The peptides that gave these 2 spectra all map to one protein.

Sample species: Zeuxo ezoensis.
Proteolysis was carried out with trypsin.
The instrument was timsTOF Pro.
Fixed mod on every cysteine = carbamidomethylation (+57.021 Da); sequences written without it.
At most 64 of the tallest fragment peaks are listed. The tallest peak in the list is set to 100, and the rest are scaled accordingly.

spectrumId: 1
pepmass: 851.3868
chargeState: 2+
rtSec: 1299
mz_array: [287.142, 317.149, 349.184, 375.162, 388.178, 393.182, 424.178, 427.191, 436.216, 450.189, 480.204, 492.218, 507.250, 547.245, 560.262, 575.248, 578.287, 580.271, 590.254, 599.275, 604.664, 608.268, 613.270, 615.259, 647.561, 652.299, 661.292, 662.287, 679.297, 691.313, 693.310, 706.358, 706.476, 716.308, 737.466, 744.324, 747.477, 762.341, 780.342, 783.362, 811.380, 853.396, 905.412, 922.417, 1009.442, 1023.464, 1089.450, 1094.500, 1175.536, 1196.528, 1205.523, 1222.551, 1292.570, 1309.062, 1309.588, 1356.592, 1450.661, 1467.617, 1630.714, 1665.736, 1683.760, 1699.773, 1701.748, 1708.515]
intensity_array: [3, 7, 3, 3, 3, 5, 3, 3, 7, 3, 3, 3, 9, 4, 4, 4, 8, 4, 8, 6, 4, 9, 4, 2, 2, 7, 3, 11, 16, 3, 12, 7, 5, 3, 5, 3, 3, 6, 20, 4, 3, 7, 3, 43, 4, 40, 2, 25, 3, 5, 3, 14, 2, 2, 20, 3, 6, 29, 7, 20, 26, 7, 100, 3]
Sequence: AYSASQATAASN(deam)AASSSR
Posterior probability: 99%
Close rivals: nothing close
Peaks accounted for: 1701.748 p, 922.417 b10, 1023.464 y11, 1094.500 y12, 780.342 b8, 1309.588 y14, 679.297 b7, 1222.551 y13, 693.310 y7, 662.287 b7-NH3, 507.250 y5, 608.268 b6, 578.287 y6, 590.254 b6-H2O, 436.216 y4, 1630.714 y17, 762.341 b8-H2O, 1450.661 y16-NH3, 393.182 b4, 1009.442 b11, 580.271 a6, 349.184 y3, 375.162 b4-H2O, 661.292 b7-H2O, 480.204 b5, 388.178 int(SQAT), 1205.523 y13-NH3, 905.412 b10-NH3, 1292.570 y14-NH3

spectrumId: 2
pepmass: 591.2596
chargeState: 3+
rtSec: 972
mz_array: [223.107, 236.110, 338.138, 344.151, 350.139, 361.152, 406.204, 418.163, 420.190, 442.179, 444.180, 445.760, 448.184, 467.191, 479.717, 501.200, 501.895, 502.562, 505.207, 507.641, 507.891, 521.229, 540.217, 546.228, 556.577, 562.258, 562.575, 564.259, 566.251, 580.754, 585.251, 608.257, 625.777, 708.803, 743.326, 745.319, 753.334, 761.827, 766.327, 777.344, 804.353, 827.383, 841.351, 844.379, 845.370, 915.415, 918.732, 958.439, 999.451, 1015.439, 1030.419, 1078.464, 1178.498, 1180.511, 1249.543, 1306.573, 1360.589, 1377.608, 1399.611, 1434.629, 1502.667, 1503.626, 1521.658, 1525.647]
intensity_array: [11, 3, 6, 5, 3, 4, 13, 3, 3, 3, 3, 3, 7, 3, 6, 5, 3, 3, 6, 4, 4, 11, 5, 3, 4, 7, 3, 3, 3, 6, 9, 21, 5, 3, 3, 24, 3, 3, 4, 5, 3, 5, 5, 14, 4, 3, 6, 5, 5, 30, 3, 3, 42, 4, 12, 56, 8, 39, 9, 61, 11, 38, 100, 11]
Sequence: SYSGAGAYGNVHSN(deam)SGSR
Posterior probability: 99%
Close rivals: nothing close
Peaks accounted for: 1521.658 y16, 1434.629 y15, 1306.573 y13, 1178.498 y11, 1377.608 y14, 1015.439 y10, 745.319 y7, 608.257 y6, 844.379 y8, 406.204 y4, 1249.543 y12, 223.107 a2, 521.229 y5, 585.251 p-H2O 3+, 1360.589 y14-NH3, 448.184 b5-H2O, 580.754 y11-H2O 2+, 479.717 y9 2+, 338.138 b3, 505.207 b6-H2O, 958.439 y9, 507.891 y16 3+, 708.803 y15-H2O 2+

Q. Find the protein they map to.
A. Fibroin 2A (A0A8K1SRZ6).